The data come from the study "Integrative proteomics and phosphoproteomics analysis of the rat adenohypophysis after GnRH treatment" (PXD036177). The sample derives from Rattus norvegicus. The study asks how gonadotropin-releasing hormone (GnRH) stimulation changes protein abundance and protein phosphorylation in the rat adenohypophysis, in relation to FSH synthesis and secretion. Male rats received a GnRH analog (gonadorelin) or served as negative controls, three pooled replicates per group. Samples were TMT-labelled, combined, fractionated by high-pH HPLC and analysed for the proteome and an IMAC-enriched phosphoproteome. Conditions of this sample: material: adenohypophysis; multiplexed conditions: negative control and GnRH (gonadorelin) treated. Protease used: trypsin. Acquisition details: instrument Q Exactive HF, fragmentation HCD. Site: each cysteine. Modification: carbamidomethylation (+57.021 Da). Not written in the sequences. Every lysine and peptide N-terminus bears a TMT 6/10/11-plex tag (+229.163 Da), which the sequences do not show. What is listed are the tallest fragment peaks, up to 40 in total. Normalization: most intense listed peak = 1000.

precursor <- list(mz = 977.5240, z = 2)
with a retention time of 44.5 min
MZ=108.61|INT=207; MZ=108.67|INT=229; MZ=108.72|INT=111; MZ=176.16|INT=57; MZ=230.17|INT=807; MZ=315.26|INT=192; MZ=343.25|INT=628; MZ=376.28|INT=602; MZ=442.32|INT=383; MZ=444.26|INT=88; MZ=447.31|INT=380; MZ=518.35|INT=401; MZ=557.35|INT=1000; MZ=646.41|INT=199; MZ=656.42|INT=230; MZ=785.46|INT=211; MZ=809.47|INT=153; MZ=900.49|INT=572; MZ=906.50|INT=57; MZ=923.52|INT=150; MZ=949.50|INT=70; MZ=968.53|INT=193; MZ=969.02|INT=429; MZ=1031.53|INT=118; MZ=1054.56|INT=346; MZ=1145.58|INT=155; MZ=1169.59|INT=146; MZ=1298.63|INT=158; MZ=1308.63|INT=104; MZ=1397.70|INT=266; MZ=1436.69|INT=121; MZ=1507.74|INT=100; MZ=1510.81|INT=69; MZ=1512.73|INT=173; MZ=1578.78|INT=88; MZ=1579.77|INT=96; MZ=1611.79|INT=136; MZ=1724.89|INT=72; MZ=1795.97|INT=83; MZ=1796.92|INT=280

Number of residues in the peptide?
It has 13 residues.

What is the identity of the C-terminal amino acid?
The residue is lysine (K).

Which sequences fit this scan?
LVDVEDMNYQAAK 99%

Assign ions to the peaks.
whole tag at 230.17, a1+ at 315.26, b1+ at 343.25, y1+ at 376.28, b2+ at 442.32, y2+ at 447.31, y3+ at 518.35, b3+ at 557.35, y4+ at 646.41, b4+ at 656.42, b5+ at 785.46, y5+ at 809.47, b6+ at 900.49, y6-NH3+ at 906.50, y6+ at 923.52, precursor-H2O++ at 968.53, precursor-NH3++ at 969.02, b7+ at 1031.53, y7+ at 1054.56, b8+ at 1145.58, y8+ at 1169.59, y9+ at 1298.63, b9+ at 1308.63, y10+ at 1397.70, b10+ at 1436.69, b11+ at 1507.74, y11+ at 1512.73, b12+ at 1578.78, y12+ at 1611.79